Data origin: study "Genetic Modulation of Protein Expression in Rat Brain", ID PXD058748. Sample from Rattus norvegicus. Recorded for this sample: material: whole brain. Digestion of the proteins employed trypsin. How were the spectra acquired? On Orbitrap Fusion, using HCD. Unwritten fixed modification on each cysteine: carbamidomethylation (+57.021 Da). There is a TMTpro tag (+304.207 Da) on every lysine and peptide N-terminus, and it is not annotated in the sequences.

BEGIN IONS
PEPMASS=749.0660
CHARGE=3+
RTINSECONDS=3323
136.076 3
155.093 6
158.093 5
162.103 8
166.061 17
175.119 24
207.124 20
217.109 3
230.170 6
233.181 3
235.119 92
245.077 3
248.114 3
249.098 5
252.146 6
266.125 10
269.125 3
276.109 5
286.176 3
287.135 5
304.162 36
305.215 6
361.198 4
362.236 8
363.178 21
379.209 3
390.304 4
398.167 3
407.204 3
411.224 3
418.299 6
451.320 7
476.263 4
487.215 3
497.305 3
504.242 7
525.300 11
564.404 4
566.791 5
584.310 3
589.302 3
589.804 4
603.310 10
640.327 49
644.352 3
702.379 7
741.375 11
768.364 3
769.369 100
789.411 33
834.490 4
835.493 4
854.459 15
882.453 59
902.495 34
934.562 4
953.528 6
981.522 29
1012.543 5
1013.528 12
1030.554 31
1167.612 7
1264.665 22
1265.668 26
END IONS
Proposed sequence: GYDELVPHQISVVAEER (high, 99%)
Theoretical neutral mass: 2244.1711 Da
Error: +2.3 ppm
Matched intensity: 85%
Bond coverage: 16 of 16
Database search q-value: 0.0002
Annotation: b(4) = 769.369; int PH = 235.119; b(5) = 882.453; b(3) = 640.327; y(2) = 304.162; y(8) = 902.495; y(7) = 789.411; y(9) = 1030.554; b(6) = 981.522; y(11) isotope = 1265.668; y(1) = 175.119; y(11) = 1264.665; int PHQ = 363.178; int PH-CO = 207.124; a(5) = 854.459; y(9)-NH3 = 1013.528; a(4) = 741.375; b(2) = 525.300; int HQ = 266.125; y(5) = 603.310; b(1) = 362.236; y(6) = 702.379; y(4) = 504.242; y(10) = 1167.612; cleaved tag = 305.215; a(6) = 953.528; y(1)-NH3 = 158.093; y(9)-H2O = 1012.543; y(2)-NH3 = 287.135; int PHQI = 476.263; int DE = 245.077; y(4)-NH3 = 487.215; a(2) = 497.305; y(10)++ = 584.310; int HQI = 379.209; int SVV = 286.176; y(3)++ = 217.109; imm. Y = 136.076